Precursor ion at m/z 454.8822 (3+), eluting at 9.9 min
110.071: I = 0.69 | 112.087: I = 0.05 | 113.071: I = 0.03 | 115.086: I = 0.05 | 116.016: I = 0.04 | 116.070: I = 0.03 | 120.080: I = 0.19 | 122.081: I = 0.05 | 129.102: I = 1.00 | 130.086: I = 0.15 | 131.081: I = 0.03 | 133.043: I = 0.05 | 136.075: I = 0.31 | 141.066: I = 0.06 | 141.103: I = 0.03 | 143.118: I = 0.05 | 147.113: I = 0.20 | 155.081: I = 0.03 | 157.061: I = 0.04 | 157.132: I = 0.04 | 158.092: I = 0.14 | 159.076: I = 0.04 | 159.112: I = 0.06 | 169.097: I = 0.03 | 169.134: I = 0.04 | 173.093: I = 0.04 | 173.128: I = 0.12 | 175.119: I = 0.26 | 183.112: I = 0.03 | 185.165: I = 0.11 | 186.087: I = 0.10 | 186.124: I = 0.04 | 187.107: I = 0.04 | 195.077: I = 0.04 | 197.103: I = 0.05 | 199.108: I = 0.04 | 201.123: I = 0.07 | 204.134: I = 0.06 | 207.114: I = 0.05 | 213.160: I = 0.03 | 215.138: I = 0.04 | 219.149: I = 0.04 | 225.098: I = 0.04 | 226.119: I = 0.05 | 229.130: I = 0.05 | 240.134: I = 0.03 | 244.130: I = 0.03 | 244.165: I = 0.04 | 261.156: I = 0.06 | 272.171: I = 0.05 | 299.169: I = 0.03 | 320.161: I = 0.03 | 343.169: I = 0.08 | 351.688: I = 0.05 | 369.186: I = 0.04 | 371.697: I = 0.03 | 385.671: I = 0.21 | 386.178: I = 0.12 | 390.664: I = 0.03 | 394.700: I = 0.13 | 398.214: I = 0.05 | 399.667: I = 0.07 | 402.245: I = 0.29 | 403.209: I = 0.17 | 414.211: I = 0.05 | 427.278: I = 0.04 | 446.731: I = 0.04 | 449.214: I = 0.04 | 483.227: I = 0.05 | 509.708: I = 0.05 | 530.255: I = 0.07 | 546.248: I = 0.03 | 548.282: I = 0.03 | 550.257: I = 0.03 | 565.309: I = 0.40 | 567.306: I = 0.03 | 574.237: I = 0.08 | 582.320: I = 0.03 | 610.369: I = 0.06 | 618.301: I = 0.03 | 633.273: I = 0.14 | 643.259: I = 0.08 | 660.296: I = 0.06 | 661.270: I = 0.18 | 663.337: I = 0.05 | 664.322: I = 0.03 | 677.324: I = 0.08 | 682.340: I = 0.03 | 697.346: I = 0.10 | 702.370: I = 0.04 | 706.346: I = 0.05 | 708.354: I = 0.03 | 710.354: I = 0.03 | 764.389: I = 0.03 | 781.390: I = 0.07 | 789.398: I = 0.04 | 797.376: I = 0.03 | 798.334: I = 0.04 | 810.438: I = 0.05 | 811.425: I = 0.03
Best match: RADAC[Carbamidomethyl]SHYGVAR
Confidence: 99%
Mods: carbamidomethylation on C5; Elemental formula: C55H87N21O18S; Theoretical neutral mass: 1361.6259 Da; Peptide ends: one end was not made by the enzyme; Order not fixed by the main ion series: R1-D3, V10-A11
Ion assignments:
175.119 y1+
402.245 y4+
565.309 y5+
702.370 y6+
351.688 y6++
789.398 y7+
343.169 b3+
414.211 b4+
574.237 b5+
661.270 b6+
798.334 b7+
399.667 b7++
509.708 b9++
158.092 y1-NH3+
229.130 y2-NH3+
548.282 y5-NH3+
643.259 b6-H2O+
390.664 b7-H2O++
546.248 a5+
633.273 a6+
449.214 prec-NH3+++
320.161 YGV internal
110.071 H immonium
112.087 R-NH3 immonium
133.043 C(cam) immonium
136.075 Y immonium

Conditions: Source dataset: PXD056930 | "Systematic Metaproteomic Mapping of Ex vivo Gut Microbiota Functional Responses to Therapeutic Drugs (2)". The study tests how 312 therapeutic compounds affect the metaproteomes of six ex vivo cultured human gut microbiota, looking at functional redundancy and antimicrobial resistance proteins. This deposit holds two label-free runs from the drug-screen plates. The sample: organism: human gut metagenome; material: feces (ex vivo cultured gut microbiota). Digestion of the proteins employed trypsin. Measured on Orbitrap Exploris 480 (HCD).